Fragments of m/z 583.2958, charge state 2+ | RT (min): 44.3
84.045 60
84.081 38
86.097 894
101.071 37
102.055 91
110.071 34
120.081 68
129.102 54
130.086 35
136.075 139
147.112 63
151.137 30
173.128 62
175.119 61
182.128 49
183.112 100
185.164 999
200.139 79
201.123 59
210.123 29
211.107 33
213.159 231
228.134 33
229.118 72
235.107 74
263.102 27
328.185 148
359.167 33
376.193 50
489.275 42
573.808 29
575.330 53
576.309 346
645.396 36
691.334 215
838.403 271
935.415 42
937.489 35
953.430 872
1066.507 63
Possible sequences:
#1 VIDFDSINSR: very high
PTMs: none
Formula: C50H80N14O18
Monoisotopic mass: 1164.5775 Da
Precursor error: -0.4 ppm
Intensity explained: 85%
Bonds covered: 8 of 9
Residues whose order the peaks leave open: N8-S9
Ion assignments:
| m/z | ion |
|---|---|
| 86.097 | imm(L/I) |
| 120.081 | imm(F) |
| 173.128 | int. SI-CO |
| 175.119 | y1 |
| 183.112 | int. SI-H2O |
| 185.164 | a2 |
| 200.139 | int. IN-CO |
| 201.123 | int. SI |
| 213.159 | b2 |
| 228.134 | int. IN |
| 229.118 | int. ID |
| 235.107 | int. DF-CO |
| 263.102 | int. DF |
| 328.185 | b3 |
| 359.167 | y3-NH3 |
| 376.193 | y3 |
| 489.275 | y4 |
| 576.309 | y5 |
| 691.334 | y6 |
| 838.403 | y7 |
| 935.415 | y8-H2O |
| 953.430 | y8 |
| 1066.507 | y9 |

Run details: Origin (species): Homo sapiens. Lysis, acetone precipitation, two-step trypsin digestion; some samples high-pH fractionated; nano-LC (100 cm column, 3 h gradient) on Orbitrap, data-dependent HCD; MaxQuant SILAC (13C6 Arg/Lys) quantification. Conditions of this sample: strain: HCA2-hTert; material: primary fibroblasts; genotype: ATG5 knockout; treatment: heavy SILAC labeling (13C6 Arg, 13C6 Lys); time: 4 days of labeling; medium: SILAC MEM with 15% dialyzed FBS; setting: confluent quiescent culture; fraction: 3. Fragmentation used: HCD.